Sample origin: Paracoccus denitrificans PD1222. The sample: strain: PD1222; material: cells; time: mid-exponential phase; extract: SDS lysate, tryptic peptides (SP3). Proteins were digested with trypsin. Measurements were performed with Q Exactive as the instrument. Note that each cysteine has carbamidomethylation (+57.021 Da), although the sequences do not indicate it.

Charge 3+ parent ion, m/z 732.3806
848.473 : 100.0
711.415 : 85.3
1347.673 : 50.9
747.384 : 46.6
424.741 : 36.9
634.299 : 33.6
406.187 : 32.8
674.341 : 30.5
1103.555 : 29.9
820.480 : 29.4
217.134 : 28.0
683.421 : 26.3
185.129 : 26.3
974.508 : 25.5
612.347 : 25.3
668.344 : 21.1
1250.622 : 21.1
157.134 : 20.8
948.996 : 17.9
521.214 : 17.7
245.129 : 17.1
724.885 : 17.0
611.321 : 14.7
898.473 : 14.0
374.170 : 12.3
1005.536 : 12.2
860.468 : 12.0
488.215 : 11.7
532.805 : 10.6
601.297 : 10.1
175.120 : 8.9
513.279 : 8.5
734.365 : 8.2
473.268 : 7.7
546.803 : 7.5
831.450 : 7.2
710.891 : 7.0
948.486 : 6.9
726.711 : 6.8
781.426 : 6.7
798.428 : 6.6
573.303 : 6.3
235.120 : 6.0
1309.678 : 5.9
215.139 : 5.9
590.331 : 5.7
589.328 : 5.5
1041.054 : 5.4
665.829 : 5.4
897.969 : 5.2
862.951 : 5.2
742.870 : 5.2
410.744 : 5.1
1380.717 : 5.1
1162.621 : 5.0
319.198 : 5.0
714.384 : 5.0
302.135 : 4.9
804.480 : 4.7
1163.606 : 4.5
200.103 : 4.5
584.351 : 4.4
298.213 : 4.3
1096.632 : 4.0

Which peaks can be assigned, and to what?
y1 +R: 175.12
y3 +CA: 406.19
y4 +D: 521.21
y5 +I: 634.30
y6 +L: 747.38
y7 +L: 860.47
y8 +N: 974.51
y9 +E: 1103.56
y10 +F: 1250.62
y11 +P: 1347.67
y11++: 674.34
y12++ +H: 742.87
y15++ +IVV: 898.47
b5: 513.28
b6 +V: 612.35
b7 +V: 711.42
b8 +H: 848.47
b8++: 424.74
b9++ +P: 473.27
b10++ +F: 546.80
b11++ +E: 611.32
b12++ +N: 668.34
b13++ +L: 724.89
b14++ +L: 781.43
y11-NH3++: 665.83
b8-NH3: 831.45
a6: 584.35
a7: 683.42
a8: 820.48
precursor-NH3+++: 726.71
internal PF-CO: 217.13
internal HP: 235.12
internal PF: 245.13
internal PFE: 374.17
internal PFEN: 488.22
internal PFENL: 601.30
internal PFENLL: 714.38

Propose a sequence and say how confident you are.
RGGEIVVHPFENLLIDCAR
Confidence: probable

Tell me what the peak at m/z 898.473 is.
m/z: 898.473 | Ion: y15++ | Description: the last 15 residues (IVVHPFENLLIDCAR), charge 2+

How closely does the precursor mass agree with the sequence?
The calculated m/z equals 732.3845; accordingly, the error equals -5.3 ppm.